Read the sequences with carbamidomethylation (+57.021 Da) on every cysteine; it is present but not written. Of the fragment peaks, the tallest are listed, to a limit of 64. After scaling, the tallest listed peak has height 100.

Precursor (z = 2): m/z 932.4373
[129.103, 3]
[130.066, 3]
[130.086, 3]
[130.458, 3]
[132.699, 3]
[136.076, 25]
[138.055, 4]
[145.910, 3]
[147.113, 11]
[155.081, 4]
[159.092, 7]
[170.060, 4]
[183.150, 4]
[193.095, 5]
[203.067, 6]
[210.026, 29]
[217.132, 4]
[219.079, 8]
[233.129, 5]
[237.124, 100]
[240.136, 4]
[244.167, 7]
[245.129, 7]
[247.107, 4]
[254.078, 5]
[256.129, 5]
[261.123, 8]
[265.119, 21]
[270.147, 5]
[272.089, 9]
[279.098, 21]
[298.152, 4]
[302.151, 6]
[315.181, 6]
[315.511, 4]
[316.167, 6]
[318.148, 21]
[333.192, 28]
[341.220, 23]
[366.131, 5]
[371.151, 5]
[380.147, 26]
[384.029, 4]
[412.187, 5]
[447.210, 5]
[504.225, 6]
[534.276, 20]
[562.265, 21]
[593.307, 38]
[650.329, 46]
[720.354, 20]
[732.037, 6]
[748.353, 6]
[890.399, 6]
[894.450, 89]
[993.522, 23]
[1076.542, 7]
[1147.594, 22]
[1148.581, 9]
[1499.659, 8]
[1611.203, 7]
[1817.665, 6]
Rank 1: TYDSSVAM(ox)VPFGPYWK
Assignment confidence: near certain, 99%
Theoretical neutral mass: 1862.8549 Da; Mass error: +2.7 ppm; Explained intensity: 71%; Cleavages seen: 8 of 15; Observed mass: 1862.860 Da; Cleavage: one end was not made by the enzyme; Order not fixed by the main ion series: T1-Y2, S4-M8, P10-F11, P13-Y14
Fragment ions: y1 = 147.113; y2 = 333.192; y4 = 593.307; y5 = 650.329; y7 = 894.450; y8 = 993.522; b2 = 265.119; b3 = 380.147; y1-H2O = 129.103; y1-NH3 = 130.086; y2-H2O = 315.181; y2-NH3 = 316.167; y9-NH3++ = 562.265; y10-CH4SO = 1147.594; b2-H2O = 247.107; a2 = 237.124; int GP = 155.081; int DS = 203.067; int PF-CO = 217.132; int AM(ox) = 219.079; int PY-CO = 233.129; int PF = 245.129; int PY = 261.123; int YD = 279.098; int PFG = 302.151; int VAM(ox) = 318.148; int YDS = 366.131; int GPYW = 504.225; imm(Y) = 136.076; imm(W) = 159.092

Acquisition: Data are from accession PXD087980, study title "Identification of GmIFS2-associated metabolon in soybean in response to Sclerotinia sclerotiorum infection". The sample originates from Glycine max. Stem protein extract; anti-GFP magnetic bead co-IP; on-bead trypsin digestion; HLB cleanup; Easy-nLC 1000 C18 nano-LC, 150 min gradient; Q Exactive top-10 DDA, m/z 300–2000. Conditions of this sample: strain: Williams 82; material: stem; genotype: GmIFS2-YFP transgenic; treatment: Sclerotinia sclerotiorum infection; extract: anti-GFP co-immunoprecipitation. Peptides were produced with trypsin as the protease. MS/MS acquired on Q Exactive.